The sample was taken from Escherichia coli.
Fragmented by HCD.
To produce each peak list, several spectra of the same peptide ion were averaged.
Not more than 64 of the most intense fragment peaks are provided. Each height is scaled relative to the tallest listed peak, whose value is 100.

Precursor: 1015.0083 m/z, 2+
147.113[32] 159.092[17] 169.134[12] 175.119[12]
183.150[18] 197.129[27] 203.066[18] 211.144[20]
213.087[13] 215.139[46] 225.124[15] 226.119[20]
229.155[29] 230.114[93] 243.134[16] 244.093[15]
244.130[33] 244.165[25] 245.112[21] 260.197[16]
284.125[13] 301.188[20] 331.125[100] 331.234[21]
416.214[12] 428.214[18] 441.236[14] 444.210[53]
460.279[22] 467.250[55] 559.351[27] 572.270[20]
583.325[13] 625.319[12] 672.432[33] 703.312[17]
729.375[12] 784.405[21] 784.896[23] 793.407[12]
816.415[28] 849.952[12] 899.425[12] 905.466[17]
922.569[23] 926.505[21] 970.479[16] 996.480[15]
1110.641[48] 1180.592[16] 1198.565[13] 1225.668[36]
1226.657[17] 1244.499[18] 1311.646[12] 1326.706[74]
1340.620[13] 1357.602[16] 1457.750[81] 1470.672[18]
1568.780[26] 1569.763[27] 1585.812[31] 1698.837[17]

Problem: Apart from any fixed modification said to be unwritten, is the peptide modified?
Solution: No modification to report.

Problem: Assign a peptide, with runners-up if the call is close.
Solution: SDQLQMTDGMHIIVEALK
Estimated probability: 99%

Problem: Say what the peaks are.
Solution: 147.113 -> y1, 203.066 -> b2, 244.093 -> internal DQ, 260.197 -> y2, 331.125 -> b3, 331.234 -> y3, 416.214 -> a4, 444.210 -> b4, 460.279 -> y4, 559.351 -> y5, 572.270 -> b5, 672.432 -> y6, 703.312 -> b6, 729.375 -> y13^2, 784.405 -> y14-H2O^2, 784.896 -> y14-NH3^2, 793.407 -> y14^2, 849.952 -> y15^2, 905.466 -> y16-NH3^2, 922.569 -> y8, 1110.641 -> y10, 1225.668 -> y11, 1226.657 -> y11 iso1, 1244.499 -> b11, 1326.706 -> y12, 1357.602 -> b12, 1457.750 -> y13, 1470.672 -> b13, 1568.780 -> y14-NH3, 1569.763 -> b14, 1585.812 -> y14